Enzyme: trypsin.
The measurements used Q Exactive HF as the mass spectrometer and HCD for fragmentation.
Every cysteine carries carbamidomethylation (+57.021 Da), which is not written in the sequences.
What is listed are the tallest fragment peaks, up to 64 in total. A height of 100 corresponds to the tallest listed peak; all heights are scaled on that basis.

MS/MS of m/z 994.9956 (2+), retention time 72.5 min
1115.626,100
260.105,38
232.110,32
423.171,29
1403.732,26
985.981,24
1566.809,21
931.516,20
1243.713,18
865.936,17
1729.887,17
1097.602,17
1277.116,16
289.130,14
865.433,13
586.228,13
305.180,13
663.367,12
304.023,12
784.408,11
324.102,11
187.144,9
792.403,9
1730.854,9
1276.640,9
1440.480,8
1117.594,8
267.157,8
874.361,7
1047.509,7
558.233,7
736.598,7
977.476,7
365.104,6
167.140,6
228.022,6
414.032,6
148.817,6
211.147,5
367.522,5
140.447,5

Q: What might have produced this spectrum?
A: CVYYCKPLLESGTLGTK
Est. probability: 99%

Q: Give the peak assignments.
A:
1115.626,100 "y11"
260.105,38 "b2"
232.110,32 "a2"
423.171,29 "b3"
1403.732,26 "y13"
985.981,24 "p-H2O²⁺"
1566.809,21 "y14"
931.516,20 "none"
1243.713,18 "y12"
865.936,17 "y15²⁺ 13C"
1729.887,17 "y15"
1097.602,17 "y11-H2O"
1277.116,16 "none"
289.130,14 "internal CK"
865.433,13 "y15²⁺"
586.228,13 "b4"
305.180,13 "y3"
663.367,12 "y7"
304.023,12 "none"
784.408,11 "none"
324.102,11 "internal YC"
187.144,9 "none"
792.403,9 "y8"
1730.854,9 "none"
1276.640,9 "none"
1440.480,8 "none"
1117.594,8 "none"
267.157,8 "none"
874.361,7 "b6"
1047.509,7 "none"
558.233,7 "a4"
736.598,7 "none"
977.476,7 "none"
365.104,6 "none"
167.140,6 "none"
228.022,6 "none"
414.032,6 "none"
148.817,6 "none"
211.147,5 "none"
367.522,5 "none"
140.447,5 "none"

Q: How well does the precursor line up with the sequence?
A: The theoretical value, m/z 994.9946, yields a relative error of +1.0 ppm.